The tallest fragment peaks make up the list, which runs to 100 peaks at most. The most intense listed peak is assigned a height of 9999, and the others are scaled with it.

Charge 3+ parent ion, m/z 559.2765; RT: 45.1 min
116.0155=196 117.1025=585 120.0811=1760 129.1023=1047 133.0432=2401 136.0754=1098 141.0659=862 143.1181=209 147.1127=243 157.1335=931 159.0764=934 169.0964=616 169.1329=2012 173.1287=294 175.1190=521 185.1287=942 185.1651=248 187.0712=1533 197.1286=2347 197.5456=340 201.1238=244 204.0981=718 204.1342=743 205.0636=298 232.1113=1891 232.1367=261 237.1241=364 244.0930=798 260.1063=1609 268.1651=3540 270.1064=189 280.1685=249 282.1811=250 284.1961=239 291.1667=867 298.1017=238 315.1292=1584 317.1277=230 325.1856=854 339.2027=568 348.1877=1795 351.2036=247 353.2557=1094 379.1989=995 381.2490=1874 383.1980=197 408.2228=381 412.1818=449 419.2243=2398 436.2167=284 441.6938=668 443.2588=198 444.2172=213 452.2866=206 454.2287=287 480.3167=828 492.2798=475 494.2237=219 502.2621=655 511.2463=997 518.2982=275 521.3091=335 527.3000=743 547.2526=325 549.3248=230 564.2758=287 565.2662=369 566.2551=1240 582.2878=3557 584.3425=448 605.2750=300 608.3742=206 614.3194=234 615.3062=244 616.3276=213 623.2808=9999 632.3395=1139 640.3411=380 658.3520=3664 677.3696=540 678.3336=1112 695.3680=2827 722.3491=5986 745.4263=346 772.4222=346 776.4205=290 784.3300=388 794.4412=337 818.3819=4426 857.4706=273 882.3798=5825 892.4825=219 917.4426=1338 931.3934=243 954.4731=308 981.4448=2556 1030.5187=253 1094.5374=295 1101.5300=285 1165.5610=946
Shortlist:
1) ADQPVAIVC(cam)VGM(ox)AGSGK [firm]
Mods: carbamidomethylation on C9 and oxidation on M12
Molecular formula: C69H118N20O24S2
Share of listed intensity explained: 76%
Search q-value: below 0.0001
Protein match: GPN-loop GTPase (SMACR_01093, A0A8S8ZJH5)
Taxon: Sordaria macrospora
Measured neutral mass: 1674.808 Da
Peaks accounted for:
ion	m/z
y1-H2O+	129.1023
imm. C(cam)	133.0432
y1+	147.1127
int(AI-CO)	157.1335
a2+	159.0764
int(PV-CO)	169.1329
int(AI)	185.1287
b2+	187.0712
int(PV)	197.1286
y2+	204.1342
int(GM(ox))	205.0636
int(VC(cam)-CO)	232.1113
int(DQ)	244.0930
int(VC(cam))	260.1063
int(PVA)	268.1651
int(VAI)	284.1961
y3+	291.1667
b3-NH3+	298.1017
b3+	315.1292
int(C(cam)VG)	317.1277
int(QPV)	325.1856
y4+	348.1877
int(PVAI)	381.2490
b4+	412.1818
y5+	419.2243
y9++	441.6938
int(PVAIV)	480.3167
b5-NH3+	494.2237
y6-CH4SO+	502.2621
b5+	511.2463
b6-H2O+	564.2758
b6-NH3+	565.2662
y6+	566.2551
b6+	582.2878
y7-H2O+	605.2750
y7+	623.2808
y8-CH4SO+	658.3520
b7+	695.3680
y8+	722.3491
b8+	794.4412
y9-CH4SO+	818.3819
y9+	882.3798
b9+	954.4731
y10+	981.4448
y11+	1094.5374
y12+	1165.5610

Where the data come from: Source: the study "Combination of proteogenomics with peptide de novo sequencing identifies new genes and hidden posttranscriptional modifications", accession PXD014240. The sample comes from Sordaria macrospora. Conditions of this sample: strain: R19027 (wild type); genotype: wild type; genome: PRJNA391581; material: mycelium; time: 7 days; medium: BMM liquid medium; method: trypsin digestion, pH 8. Enzyme: trypsin.